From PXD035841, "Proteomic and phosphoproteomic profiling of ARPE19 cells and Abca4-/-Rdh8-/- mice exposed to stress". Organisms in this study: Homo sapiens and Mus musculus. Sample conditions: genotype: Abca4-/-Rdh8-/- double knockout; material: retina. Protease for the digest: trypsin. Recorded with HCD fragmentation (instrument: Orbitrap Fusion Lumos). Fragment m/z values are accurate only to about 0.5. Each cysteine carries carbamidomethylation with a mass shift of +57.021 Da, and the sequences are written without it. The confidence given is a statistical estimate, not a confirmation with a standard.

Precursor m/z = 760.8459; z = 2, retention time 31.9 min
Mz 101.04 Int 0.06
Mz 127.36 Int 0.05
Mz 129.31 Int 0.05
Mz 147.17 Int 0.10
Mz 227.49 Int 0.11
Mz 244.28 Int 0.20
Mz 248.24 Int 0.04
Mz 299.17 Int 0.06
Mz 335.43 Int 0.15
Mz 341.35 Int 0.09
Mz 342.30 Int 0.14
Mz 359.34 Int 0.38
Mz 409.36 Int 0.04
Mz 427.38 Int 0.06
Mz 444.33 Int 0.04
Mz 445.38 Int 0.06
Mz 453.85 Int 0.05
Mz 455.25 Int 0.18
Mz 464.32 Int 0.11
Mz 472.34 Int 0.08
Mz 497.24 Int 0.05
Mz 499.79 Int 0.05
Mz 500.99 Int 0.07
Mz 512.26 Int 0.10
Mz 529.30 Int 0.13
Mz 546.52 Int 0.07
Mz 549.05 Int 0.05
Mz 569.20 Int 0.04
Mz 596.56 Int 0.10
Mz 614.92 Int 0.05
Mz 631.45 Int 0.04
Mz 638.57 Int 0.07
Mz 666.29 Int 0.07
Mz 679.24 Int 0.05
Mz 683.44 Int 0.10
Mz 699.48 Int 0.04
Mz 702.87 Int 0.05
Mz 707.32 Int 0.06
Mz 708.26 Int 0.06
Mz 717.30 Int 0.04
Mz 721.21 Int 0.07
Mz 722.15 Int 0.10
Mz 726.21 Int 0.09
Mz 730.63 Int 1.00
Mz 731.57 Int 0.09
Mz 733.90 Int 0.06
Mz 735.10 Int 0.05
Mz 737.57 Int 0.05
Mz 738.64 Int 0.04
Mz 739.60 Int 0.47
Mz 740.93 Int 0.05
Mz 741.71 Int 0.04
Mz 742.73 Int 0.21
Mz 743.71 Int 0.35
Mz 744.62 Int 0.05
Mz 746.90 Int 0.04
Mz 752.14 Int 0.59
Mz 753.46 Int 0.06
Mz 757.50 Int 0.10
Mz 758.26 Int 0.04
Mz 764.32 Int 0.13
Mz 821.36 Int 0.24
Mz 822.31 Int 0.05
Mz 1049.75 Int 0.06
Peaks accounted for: 147.17 [y1 +K]; 248.24 [y2 +T]; 335.43 [y3 +S]; 464.32 [y4 +E]; 707.32 [y6 +NE]; 764.32 [y7 +G]; 821.36 [y8 +G]; 1049.75 [y10 +GK[Carbamyl]]; 244.28 [b2 +QD]; 359.34 [b3 +D]; 472.34 [b4 +L]; 529.30 [b5 +G]; 757.50 [b7 +K[Carbamyl]G]; 129.31 [y1-H2O]; 341.35 [b3-H2O]; 342.30 [b3-NH3]; 455.25 [b4-NH3]; 512.26 [b5-NH3]; 683.44 [b6-NH3]; 739.60 [b7-H2O]; 101.04 [a1]; 444.33 [a4]; 752.14 [parent-H2O^2]; 822.31 [y8 13C]
What it could be:
1. QDDLGK[Carbamyl]GGNEESTK (prob. 90%)
Modified residues: carbamylation on K6
Calculated monoisotopic mass: 1519.6750 Da
Precursor error: +1.4 ppm
Intensity explained: 49%
Backbone bonds with an ion: 11 of 13
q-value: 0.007
Order not fixed by the main ion series: Q1-D2, N9-E10